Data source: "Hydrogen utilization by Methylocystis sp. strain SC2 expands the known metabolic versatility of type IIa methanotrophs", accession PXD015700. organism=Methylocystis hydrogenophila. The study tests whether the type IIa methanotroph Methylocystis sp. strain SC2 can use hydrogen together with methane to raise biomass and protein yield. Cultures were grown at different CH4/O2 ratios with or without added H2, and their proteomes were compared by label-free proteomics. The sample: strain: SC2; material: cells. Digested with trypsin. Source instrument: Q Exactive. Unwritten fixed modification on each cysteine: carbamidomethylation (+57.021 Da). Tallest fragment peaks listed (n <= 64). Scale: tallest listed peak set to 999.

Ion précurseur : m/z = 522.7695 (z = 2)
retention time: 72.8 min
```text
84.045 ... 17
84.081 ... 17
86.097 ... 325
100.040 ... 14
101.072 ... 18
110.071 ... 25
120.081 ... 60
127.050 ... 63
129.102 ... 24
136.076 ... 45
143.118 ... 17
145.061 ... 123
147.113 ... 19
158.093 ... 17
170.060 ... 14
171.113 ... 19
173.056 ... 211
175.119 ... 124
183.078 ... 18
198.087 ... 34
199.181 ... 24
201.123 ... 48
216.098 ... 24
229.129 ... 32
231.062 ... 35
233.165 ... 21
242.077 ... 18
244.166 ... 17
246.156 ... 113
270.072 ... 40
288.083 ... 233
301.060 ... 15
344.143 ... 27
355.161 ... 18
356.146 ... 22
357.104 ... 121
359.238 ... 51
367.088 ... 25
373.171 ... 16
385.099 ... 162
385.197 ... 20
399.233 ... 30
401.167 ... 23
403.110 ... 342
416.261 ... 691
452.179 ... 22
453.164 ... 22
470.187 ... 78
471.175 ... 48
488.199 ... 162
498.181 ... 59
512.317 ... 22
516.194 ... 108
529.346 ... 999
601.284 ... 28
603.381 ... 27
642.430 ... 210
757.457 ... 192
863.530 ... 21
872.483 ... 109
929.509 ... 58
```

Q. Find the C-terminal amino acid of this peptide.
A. R = arginine.

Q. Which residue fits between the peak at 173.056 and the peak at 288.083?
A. The residue mass of aspartate (D) is 115.027, which matches the gap of 115.027.

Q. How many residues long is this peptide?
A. Residues: 10.

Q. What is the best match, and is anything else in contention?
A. N(deam)GDDILGLAR
Est. probability: 99%

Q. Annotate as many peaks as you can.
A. 86.097 = imm. L/I; 143.118 = int LG-CO; 145.061 = a2+; 158.093 = y1-NH3+; 171.113 = int LG; 173.056 = b2+; 175.119 = y1+; 229.129 = y2-NH3+; 231.062 = int DD; 246.156 = y2+; 270.072 = b3-H2O+; 288.083 = b3+; 344.143 = int DDI; 359.238 = y3+; 385.099 = b4-H2O+; 399.233 = y4-NH3+; 401.167 = int GDDI; 403.110 = b4+; 416.261 = y4+; 488.199 = a5+; 498.181 = b5-H2O+; 512.317 = y5-NH3+; 516.194 = b5+; 529.346 = y5+; 642.430 = y6+; 757.457 = y7+; 872.483 = y8+; 929.509 = y9+